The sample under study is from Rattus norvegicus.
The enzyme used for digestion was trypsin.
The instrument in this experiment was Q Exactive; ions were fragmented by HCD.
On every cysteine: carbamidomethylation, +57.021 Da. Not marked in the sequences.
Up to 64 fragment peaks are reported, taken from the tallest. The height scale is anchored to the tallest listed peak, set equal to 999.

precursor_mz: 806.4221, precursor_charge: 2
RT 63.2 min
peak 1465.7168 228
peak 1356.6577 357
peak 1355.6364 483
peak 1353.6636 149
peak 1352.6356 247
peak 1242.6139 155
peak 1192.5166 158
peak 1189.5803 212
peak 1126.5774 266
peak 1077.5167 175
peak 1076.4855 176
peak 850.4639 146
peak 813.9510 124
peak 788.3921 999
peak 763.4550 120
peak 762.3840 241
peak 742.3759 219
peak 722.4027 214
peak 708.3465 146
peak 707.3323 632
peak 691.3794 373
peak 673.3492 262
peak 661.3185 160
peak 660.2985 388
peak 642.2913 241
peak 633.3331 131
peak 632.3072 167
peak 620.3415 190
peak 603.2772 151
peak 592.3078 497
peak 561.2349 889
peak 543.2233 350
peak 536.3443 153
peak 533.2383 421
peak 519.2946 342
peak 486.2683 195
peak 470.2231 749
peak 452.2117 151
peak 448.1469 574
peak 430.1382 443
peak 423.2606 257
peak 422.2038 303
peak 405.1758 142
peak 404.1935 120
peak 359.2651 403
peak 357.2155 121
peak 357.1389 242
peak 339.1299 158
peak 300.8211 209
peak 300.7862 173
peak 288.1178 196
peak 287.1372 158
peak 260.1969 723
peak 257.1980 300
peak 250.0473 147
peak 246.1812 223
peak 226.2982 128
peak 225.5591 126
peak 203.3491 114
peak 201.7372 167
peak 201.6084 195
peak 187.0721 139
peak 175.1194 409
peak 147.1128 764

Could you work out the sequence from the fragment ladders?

The precursor appears at m/z 806.4221 with charge 2+; its neutral mass is 1610.830 Da.

y ions in order from the C-terminus, measured from water plus a proton (19.018):
y1 147.1128: +128.0950 = K
y2 260.1969: +113.0841 = L/I
y3 423.2606: +163.0637 = Y
y4 536.3443: +113.0837 = L/I
y6 722.4027: +186.0584 = a gap, perhaps A + D, or E + G
y7 850.4639: +128.0612 = Q
y9 1126.5774: +276.1135 = a gap, perhaps E + F
y11 1355.6364: +229.0590 = a gap, perhaps D + N
Gap between the last y ion and the whole peptide (MH+): 256.20 = perhaps K + K

The b-ion series, read from the N-terminus, with a start of 1.007 (one proton):
b2 257.1980: +256.1907 = perhaps K + K
b4 486.2683: +229.0703 = a gap, perhaps D + N
b5 633.3331: +147.0648 = F
b6 762.3840: +129.0509 = E
b 1189.5803: +427.1963 = a gap, not read here
b 1352.6356: +163.0553 = Y
b 1465.7168: +113.0812 = L/I
From the final b ion to the whole peptide (MH+ minus water): 128.11 = K

These singly charged ions give only part of the sequence: <256.1907><229.0703>FEQ<186.0584>LYLK. Any L could be I.

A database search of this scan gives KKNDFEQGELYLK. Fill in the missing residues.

The gap of 256.1907 is KK, calculated 256.190.
The gap of 229.0703 is ND, calculated 229.070.
The gap of 186.0584 is GE, calculated 186.064.
Its calculated mass is 1610.830 Da, and the precursor gives 1610.830.

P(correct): 0.99
Fragment matches: y1 147.1128; y2 260.1969; y3 423.2606; y4 536.3443; y6 722.4027; y7 850.4639; y9 1126.5774; y11 1355.6364; y12++ 742.3759; b2 257.1980; b4 486.2683; b5 633.3331; b6 762.3840; b9 1076.4855; b10 1189.5803; b11 1352.6356; b12 1465.7168; int FEQ 405.1758